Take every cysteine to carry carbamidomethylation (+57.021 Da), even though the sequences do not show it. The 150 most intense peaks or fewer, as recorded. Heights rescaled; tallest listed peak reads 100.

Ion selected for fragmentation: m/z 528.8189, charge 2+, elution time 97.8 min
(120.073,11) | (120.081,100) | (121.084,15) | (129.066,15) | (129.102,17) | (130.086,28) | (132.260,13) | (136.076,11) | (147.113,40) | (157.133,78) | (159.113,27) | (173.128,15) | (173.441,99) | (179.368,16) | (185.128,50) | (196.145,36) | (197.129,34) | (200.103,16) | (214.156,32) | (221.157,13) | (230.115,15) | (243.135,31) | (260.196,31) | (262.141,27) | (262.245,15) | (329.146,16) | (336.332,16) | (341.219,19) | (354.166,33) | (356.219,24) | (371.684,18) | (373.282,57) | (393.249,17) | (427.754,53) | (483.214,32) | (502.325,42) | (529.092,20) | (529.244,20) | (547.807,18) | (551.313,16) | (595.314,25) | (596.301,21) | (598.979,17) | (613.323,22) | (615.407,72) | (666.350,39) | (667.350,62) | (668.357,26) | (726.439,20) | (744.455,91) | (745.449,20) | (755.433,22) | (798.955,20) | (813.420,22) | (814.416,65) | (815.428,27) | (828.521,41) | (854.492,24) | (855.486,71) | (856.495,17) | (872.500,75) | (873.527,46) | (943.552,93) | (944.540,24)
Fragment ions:
129.102  y1-H2O
130.086  y1-NH3
147.113  y1
157.133  a2
185.128  b2
200.103  internal AQ
243.135  internal EL
260.196  y2
329.146  internal AQE
356.219  internal LEL
373.282  y3
427.754  y7-H2O++
502.325  y4
615.407  y5
666.350  b6-H2O
726.439  y6-H2O
744.455  y6
854.492  y7-H2O
855.486  y7-NH3
856.495  y7-NH3 13C
872.500  y7
943.552  y8
Shortlist:
1. LAQELELLK 99%
Mods: none | Molecular formula: C48H85N11O15 | Explained intensity: 46% | Cleavages seen: 8 of 8 | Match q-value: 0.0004 | Protein match: Coiled-coil domain containing 30 (Ccdc30, A0A571BEJ8) | Protein's organism: Mus musculus

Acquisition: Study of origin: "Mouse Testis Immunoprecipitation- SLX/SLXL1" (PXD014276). Sample from Mus musculus. Sample details: material: testis lysate; treatment: SLX/SLXL1 antibody immunoprecipitation. Digest: trypsin. Fragmentation was carried out by HCD.